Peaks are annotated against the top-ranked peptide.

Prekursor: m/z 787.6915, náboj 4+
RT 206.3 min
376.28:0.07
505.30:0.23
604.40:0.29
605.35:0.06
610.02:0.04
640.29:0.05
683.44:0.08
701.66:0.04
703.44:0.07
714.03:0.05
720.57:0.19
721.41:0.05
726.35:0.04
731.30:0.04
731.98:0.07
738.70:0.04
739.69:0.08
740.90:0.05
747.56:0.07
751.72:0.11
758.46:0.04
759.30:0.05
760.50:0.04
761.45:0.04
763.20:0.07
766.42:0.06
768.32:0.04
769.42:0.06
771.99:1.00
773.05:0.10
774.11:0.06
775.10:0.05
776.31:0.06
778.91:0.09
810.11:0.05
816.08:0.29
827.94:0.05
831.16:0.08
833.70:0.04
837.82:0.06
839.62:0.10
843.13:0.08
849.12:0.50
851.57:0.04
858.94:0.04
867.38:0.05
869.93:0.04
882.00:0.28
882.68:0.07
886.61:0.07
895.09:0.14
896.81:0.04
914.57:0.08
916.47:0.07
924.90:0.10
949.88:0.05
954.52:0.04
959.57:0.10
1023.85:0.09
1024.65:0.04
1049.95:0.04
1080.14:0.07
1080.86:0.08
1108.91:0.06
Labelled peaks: 376.28 [y1], 505.30 [y2], 604.40 [y3], 703.44 [y4], 895.09 [b13++], 959.57 [b14++], 1023.85 [b15++], 1080.14 [b16++], 605.35 [y3 isotope]
Potential peptides:
1. (tmt)-IGVVGGSDFEK(tmt)LQEQLGNDVVEK(tmt) [almost certain, 99%]
Modifications: a TMT 6/10/11-plex tag on the N-terminus, a TMT 6/10/11-plex tag on K11 and a TMT 6/10/11-plex tag on K23 | Mass error: -2.0 ppm | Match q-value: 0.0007 | Protein: Phosphomannomutase (Pmm2, B5DF46) | Protein's organism: Rattus norvegicus | Stretches of unproven order: I1-Q13, G17-D19

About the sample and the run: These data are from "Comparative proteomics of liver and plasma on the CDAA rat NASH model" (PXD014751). Derived from Rattus norvegicus. For digestion, trypsin was used. Note that the data were acquired on Orbitrap Fusion Lumos with CID fragmentation. Fragment masses are of low resolution, good to about 0.5 m/z.